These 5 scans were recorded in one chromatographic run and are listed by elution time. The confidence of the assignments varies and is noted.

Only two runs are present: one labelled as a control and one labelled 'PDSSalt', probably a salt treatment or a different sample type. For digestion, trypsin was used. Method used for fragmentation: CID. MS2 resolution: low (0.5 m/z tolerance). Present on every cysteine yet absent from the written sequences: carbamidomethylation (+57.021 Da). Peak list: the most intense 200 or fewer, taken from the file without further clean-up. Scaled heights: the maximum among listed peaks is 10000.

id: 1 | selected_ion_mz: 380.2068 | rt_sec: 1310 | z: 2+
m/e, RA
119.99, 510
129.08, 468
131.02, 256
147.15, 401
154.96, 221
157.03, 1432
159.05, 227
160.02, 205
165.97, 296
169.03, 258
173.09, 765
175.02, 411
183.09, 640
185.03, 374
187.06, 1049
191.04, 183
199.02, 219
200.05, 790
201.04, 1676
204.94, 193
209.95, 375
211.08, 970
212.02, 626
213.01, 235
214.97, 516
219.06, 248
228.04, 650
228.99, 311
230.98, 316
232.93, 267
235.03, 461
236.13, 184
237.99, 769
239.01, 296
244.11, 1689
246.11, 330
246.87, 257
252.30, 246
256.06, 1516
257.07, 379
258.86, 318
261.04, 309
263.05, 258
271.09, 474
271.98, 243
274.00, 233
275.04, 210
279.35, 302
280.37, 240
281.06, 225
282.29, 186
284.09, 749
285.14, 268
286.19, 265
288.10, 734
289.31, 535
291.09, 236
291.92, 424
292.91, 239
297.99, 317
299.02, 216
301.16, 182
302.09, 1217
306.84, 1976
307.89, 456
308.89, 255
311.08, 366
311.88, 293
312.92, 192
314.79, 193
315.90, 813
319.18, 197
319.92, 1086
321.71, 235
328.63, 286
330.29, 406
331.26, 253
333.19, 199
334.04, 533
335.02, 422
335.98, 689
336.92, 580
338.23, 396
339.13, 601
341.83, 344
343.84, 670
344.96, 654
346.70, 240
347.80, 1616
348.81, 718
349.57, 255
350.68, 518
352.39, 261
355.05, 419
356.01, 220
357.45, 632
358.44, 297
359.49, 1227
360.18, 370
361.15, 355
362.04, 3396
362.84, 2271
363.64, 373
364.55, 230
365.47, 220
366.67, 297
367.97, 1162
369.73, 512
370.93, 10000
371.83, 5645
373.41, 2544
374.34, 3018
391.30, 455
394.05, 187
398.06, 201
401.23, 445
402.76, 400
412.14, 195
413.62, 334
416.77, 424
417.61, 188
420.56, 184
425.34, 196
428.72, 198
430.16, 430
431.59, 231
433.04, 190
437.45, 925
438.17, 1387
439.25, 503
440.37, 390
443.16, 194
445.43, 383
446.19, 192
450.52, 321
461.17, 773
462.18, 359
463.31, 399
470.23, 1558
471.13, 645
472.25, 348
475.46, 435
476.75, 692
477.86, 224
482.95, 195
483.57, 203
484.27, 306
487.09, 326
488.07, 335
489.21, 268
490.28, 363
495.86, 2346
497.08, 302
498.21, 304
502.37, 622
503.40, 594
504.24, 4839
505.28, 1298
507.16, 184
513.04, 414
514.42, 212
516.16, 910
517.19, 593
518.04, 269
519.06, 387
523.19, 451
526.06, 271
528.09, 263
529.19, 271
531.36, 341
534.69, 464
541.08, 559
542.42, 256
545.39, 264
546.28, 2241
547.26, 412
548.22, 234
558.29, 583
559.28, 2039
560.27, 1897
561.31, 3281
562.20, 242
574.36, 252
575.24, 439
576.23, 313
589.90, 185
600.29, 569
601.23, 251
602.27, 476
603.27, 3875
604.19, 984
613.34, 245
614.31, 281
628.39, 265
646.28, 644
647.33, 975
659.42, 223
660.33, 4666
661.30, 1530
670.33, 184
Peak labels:
  244.11 y2
  504.24 y4
  603.27 y5
  302.09 y5 2+
  660.33 y6
  157.03 b2
  256.06 b3
  516.16 b5
  370.93 prec-H2O 2+
  505.28 y4 isotope
  604.19 y5 isotope
  661.30 y6 isotope
Possible sequences:
1. VGVMEPK (medium, 80%)
2. anything else (very low, 20%)
Measured neutral mass: 758.399 Da

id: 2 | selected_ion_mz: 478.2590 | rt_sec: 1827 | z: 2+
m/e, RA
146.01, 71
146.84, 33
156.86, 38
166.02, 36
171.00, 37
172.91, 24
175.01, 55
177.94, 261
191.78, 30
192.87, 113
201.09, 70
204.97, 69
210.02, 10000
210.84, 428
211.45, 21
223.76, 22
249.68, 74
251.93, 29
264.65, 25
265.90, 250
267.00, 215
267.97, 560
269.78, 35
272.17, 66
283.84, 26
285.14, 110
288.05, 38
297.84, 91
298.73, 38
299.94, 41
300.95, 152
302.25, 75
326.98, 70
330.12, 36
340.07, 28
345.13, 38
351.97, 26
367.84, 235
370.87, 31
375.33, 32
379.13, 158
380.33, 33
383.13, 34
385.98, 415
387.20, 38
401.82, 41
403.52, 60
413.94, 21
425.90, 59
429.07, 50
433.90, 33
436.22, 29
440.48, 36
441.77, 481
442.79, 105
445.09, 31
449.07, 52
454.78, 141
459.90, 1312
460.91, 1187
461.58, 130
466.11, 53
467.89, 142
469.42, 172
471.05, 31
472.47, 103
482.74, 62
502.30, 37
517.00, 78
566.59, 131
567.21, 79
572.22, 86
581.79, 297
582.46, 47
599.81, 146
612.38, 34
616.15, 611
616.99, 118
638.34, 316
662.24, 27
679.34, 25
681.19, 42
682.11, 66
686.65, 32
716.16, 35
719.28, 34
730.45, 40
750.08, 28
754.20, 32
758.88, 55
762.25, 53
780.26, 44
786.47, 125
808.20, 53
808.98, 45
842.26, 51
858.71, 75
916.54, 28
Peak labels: no ion series assigned
Possible sequences: no peptide assigned
Measured neutral mass: 954.503 Da

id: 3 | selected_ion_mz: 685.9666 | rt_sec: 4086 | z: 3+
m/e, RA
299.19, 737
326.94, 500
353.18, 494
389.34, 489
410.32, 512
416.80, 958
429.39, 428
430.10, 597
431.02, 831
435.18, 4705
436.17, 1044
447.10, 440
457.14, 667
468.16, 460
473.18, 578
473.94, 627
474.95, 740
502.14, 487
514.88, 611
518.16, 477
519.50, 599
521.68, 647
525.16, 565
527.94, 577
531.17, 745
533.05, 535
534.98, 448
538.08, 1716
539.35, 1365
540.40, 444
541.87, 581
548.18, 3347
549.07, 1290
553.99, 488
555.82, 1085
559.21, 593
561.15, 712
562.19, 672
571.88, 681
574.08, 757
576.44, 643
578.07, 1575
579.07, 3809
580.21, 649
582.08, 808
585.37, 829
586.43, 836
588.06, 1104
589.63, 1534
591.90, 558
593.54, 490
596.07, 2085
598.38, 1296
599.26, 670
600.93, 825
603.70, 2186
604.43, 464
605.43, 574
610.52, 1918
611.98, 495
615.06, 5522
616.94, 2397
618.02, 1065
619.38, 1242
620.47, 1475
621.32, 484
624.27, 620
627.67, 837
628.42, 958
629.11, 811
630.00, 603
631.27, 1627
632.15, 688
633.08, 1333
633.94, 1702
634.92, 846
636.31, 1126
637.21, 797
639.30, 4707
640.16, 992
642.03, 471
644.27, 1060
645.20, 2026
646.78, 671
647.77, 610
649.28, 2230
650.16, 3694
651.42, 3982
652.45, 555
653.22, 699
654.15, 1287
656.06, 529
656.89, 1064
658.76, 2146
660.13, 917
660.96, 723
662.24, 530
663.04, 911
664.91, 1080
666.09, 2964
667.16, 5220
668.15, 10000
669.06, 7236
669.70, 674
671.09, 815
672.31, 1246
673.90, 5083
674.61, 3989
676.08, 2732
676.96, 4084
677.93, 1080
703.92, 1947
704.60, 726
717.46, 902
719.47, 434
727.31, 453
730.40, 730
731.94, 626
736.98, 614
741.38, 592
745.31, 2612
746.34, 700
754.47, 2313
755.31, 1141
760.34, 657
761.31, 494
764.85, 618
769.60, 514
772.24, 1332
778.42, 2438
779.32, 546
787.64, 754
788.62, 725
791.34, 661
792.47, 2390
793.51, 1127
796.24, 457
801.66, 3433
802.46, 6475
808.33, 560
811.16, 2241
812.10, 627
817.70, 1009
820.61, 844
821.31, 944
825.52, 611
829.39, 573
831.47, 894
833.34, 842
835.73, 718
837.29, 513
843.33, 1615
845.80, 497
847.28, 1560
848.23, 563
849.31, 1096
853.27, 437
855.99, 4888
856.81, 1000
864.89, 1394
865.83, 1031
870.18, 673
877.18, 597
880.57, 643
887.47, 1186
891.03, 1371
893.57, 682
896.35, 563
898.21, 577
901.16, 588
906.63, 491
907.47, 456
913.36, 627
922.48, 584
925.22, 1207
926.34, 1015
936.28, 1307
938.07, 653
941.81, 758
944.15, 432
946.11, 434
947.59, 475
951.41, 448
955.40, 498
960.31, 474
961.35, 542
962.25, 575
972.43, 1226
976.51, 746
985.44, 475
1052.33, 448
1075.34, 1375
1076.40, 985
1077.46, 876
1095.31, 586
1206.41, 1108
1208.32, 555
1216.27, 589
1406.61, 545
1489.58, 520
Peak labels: no ion series assigned
Possible sequences: no peptide assigned
Measured neutral mass: 2054.878 Da

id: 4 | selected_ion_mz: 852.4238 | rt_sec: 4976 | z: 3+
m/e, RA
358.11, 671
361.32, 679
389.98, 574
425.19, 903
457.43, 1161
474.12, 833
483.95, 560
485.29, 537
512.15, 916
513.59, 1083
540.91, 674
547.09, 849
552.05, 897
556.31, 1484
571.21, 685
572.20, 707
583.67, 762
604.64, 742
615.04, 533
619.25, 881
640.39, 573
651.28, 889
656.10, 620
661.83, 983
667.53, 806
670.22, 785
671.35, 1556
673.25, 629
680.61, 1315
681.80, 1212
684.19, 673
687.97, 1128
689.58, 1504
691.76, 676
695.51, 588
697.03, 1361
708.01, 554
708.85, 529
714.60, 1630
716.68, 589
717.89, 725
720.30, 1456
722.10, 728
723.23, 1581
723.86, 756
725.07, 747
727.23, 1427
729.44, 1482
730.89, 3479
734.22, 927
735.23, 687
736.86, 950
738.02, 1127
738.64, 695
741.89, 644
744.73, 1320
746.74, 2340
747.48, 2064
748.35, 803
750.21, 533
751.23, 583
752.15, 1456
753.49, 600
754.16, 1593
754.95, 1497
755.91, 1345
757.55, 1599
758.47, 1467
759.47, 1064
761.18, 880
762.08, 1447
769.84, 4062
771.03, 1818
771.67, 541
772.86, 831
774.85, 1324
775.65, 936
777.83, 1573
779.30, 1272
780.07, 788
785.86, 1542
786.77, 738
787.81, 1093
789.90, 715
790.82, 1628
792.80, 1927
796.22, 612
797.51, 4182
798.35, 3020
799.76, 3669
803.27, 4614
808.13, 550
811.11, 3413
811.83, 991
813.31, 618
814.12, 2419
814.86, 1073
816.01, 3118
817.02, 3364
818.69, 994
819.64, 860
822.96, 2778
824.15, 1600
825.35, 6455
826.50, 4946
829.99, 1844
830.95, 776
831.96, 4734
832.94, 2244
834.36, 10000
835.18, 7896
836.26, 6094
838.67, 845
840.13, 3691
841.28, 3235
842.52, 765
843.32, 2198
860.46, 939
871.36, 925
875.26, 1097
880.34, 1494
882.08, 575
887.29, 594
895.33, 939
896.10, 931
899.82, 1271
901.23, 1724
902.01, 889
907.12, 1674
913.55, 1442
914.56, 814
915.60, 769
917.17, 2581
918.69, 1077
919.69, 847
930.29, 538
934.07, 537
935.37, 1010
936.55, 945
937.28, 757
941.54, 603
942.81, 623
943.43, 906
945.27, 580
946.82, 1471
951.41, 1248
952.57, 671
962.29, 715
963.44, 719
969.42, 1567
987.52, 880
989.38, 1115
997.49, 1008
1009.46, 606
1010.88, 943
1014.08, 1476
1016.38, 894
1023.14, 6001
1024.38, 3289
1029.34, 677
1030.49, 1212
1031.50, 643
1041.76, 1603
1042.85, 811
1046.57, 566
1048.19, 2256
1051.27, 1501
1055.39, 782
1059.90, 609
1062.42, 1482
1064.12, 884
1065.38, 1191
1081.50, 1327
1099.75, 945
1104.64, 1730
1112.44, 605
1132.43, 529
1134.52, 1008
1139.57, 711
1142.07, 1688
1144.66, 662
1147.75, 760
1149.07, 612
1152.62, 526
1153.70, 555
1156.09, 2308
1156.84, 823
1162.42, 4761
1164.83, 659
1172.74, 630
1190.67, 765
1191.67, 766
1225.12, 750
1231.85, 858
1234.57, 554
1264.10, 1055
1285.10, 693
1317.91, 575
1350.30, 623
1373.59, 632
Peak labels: no ion series assigned
Possible sequences: not identified
Measured neutral mass: 2554.250 Da

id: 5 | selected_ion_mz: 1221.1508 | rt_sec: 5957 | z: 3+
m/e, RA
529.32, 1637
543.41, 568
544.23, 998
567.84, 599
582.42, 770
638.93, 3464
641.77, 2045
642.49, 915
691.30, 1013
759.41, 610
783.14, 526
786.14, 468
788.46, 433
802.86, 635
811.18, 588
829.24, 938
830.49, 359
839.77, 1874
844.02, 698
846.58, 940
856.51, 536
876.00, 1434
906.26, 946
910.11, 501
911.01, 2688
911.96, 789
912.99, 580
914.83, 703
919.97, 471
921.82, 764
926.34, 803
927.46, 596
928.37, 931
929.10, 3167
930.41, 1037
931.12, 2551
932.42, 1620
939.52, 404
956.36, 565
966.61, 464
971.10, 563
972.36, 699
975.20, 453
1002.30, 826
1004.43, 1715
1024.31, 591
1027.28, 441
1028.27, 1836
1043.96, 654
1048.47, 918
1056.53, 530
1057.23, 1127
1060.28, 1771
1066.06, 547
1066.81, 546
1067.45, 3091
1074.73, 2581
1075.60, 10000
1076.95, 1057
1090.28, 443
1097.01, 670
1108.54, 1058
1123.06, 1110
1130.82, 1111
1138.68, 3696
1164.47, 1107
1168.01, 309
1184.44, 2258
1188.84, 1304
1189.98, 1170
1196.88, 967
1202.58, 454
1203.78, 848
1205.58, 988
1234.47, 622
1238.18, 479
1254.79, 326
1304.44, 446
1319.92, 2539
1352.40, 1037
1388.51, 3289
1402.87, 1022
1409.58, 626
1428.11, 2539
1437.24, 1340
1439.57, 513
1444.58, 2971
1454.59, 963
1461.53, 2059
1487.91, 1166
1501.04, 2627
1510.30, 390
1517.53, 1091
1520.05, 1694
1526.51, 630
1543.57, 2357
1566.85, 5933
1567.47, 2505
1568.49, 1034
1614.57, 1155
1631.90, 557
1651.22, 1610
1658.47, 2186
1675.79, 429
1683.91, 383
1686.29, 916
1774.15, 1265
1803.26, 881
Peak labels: no ion series assigned
Possible sequences: no confident match
Measured neutral mass: 3660.431 Da